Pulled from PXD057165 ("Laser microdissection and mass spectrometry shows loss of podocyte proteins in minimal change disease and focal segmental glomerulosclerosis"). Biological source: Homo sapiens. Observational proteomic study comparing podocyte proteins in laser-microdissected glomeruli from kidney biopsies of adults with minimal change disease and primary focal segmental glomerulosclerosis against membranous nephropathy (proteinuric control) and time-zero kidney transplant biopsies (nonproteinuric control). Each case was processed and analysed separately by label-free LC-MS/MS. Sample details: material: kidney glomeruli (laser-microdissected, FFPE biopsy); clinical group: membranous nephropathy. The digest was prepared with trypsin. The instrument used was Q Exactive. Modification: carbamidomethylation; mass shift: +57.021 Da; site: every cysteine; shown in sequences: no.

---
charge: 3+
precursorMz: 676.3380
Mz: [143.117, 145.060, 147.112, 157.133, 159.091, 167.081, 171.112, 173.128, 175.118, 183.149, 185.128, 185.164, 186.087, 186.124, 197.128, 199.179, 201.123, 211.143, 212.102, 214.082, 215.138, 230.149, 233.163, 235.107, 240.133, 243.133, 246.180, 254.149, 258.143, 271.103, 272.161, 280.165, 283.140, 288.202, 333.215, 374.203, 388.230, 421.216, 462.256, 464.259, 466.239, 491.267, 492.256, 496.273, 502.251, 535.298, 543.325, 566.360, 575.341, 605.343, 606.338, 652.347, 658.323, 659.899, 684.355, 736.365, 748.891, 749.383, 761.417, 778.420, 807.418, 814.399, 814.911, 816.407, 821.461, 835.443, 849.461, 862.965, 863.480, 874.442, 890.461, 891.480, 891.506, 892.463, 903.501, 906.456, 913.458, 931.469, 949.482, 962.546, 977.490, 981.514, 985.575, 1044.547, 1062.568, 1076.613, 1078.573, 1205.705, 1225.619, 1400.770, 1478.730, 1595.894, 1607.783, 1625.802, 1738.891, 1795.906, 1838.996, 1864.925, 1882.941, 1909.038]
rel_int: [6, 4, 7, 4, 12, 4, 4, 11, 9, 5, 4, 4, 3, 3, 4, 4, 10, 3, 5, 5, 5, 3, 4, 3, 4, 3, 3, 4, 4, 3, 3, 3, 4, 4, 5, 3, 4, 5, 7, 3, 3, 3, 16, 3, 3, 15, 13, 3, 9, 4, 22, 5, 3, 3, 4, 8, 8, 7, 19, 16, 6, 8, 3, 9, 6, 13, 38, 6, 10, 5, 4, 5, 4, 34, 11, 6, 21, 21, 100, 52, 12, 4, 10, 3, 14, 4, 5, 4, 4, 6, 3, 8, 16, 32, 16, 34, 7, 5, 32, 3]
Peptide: GSSGLEEK[+14.0157]TFSEWLESVK
Assignment confidence: 0.80
Other contenders: GSSGLEE[+14.0157]KTFSEWLESVK (prob. 0.05)
Protein match: Complement component C6 (C6, P13671)
Location: 460-477
Measured neutral mass: 2025.992 Da
What each peak is (top candidate):
1795.906 → y15
1625.802 → y13
1882.941 → y16
761.417 → y6
1607.783 → y13-H2O
1738.891 → y14
977.490 → y8
159.091 → W immonium
575.341 → y5
748.891 → y12 2+
147.112 → y1
462.256 → y4
1864.925 → y16-H2O
333.215 → y3
214.082 → b3-H2O
1225.619 → y10
240.133 → internal SGL-H2O
890.461 → y7
145.060 → b2
258.143 → internal SGL
684.355 → y11 2+
246.180 → y2
1478.730 → y12-H2O
271.103 → b4-H2O
502.251 → internal EEK[+14.0157]T